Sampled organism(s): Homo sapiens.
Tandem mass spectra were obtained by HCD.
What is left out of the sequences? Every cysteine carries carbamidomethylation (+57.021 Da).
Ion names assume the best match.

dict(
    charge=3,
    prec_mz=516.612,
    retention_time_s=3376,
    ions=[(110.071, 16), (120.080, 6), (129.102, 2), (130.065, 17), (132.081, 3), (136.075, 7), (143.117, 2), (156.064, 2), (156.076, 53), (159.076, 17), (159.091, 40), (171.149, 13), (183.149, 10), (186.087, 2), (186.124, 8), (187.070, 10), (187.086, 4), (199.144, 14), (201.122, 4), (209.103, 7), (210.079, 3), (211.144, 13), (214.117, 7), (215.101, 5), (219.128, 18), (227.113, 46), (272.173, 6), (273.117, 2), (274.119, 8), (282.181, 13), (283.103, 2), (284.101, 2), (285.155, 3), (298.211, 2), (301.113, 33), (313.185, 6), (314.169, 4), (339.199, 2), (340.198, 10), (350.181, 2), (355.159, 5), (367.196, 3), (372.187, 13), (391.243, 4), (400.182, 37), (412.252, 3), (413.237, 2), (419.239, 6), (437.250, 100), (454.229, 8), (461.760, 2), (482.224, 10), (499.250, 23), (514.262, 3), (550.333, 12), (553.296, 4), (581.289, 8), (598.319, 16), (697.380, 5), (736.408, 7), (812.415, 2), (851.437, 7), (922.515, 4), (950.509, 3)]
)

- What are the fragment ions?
  immonium H 110.071
y1 156.076
a2 159.076
immonium W 159.091
internal-VV-CO 171.149
internal-LP-CO 183.149
internal-AN 186.087
internal-NV-CO 186.124
b2 187.070
internal-VV 199.144
y2-H2O 209.103
internal-LP 211.144
internal-NV 214.117
internal-VD 215.101
y4 2+ 219.128
y2 227.113
a3 273.117
internal-PLA 282.181
b3-H2O 283.103
internal-ANV 285.155
internal-VVV 298.211
b3 301.113
internal-NVV 313.185
internal-VVD 314.169
y3 340.198
a4 372.187
b4 400.182
internal-NVVV 412.252
internal-VVVD 413.237
y4-H2O 419.239
y4 437.250
b5-NH3 482.224
b5 499.250
internal-VDWL 514.262
y5 550.333
b6-NH3 581.289
b6 598.319
b7 697.380
y6 736.408
b8 812.415
y7 851.437
y8 950.509

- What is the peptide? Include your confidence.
  DANVVVVDWLPLAH
Confidence in the match: very strong, 99%
Also possible: none found

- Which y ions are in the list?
  y1, y2, y3, y4, y5, y6, y7 and y8.

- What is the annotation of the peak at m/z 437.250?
  m/z 437.250 is y4: the last 4 residues (PLAH), charge 1+.

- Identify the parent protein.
  Endothelial lipase (LIPG, Q9Y5X9), residues 115 to 128.

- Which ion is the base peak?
  The annotation at m/z 437.250 is y4, which stands for the last 4 residues (PLAH), charge 1+.